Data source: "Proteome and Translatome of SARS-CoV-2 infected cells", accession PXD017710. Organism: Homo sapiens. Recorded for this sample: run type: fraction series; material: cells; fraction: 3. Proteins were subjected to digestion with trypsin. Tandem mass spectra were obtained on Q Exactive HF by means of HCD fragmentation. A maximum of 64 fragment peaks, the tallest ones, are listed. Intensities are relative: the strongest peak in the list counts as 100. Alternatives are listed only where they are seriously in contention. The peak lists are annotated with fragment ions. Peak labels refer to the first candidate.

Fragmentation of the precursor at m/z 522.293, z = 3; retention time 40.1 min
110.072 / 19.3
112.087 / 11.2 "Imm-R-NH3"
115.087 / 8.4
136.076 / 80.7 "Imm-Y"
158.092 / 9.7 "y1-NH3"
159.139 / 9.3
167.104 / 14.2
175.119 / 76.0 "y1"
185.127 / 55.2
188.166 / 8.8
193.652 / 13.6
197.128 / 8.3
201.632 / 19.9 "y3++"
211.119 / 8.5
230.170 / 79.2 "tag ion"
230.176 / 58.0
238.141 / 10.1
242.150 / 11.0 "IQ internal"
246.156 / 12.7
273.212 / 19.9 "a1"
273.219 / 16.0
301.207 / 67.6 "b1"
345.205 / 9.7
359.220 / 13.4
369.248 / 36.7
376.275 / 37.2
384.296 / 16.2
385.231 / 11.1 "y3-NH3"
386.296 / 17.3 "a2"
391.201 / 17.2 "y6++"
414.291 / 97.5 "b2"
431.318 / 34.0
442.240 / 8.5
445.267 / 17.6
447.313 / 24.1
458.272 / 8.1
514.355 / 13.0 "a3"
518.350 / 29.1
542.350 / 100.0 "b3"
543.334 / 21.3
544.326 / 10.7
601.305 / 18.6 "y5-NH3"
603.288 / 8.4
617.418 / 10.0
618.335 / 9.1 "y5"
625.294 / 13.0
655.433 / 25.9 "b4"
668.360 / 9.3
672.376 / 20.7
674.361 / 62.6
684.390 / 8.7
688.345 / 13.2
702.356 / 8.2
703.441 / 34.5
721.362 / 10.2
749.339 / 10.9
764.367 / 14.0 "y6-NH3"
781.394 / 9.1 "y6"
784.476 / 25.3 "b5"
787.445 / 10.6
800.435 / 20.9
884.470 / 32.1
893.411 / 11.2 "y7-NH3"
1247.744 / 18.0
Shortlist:
* (tmt)-AIQLEYSEARR [near certain, 99%]
Modified residues: a TMT 6/10/11-plex tag on the N-terminus | Molecular formula: C65[13C]4H114N19[15N]O21 | Monoisotopic mass: 1563.8572 Da | Intensity explained: 48% | Backbone bonds with an ion: 8 of 10 | Species: Homo sapiens